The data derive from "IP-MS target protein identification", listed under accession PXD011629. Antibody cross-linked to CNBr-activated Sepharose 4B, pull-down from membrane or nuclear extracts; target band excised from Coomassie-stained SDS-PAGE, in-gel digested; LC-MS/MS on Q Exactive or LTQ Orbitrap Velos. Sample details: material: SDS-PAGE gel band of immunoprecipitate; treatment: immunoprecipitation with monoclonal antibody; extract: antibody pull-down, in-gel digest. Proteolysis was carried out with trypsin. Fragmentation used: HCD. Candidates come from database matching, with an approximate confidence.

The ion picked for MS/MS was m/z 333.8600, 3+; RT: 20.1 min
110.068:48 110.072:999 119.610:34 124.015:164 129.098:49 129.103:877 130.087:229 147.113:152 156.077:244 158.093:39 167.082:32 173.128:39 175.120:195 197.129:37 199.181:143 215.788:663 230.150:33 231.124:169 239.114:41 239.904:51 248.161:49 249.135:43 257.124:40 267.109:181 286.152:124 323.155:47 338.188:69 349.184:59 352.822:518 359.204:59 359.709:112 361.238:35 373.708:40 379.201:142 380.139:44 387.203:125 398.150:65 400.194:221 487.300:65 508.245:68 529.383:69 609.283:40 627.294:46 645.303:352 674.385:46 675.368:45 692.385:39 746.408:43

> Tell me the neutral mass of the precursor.
M = (m/z − 1.00728) × 3 = 998.558 Da.

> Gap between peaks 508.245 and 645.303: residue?
The two peaks differ by 137.058; this matches histidine (H), residue mass 137.059.

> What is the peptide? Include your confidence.
#1 LIKHEMTK: 99%

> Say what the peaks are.
147.11 [y1] | 248.16 [y2] | 379.20 [y3] | 508.25 [y4] | 645.30 [y5] | 323.16 [y5^2] | 387.20 [y6^2] | 129.10 [y1-H2O] | 130.09 [y1-NH3] | 230.15 [y2-H2O] | 627.29 [y5-H2O] | 199.18 [a2] | 380.14 [int. HEM-H2O] | 398.15 [int. HEM] | 110.07 [H immonium]

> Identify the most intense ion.
The signal at m/z 110.072 is annotated H immonium: the immonium ion of histidine.

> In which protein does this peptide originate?
Mitochondrial pyruvate carrier 1 (MPC1, Q9Y5U8, Homo sapiens), residues 98 to 105.

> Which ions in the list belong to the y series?
y1, y2, y3, y4, y5 and y6.

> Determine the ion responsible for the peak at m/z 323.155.
The peak at m/z 323.155 is assigned to y5^2, which represents the last 5 residues (HEMTK), charge 2+.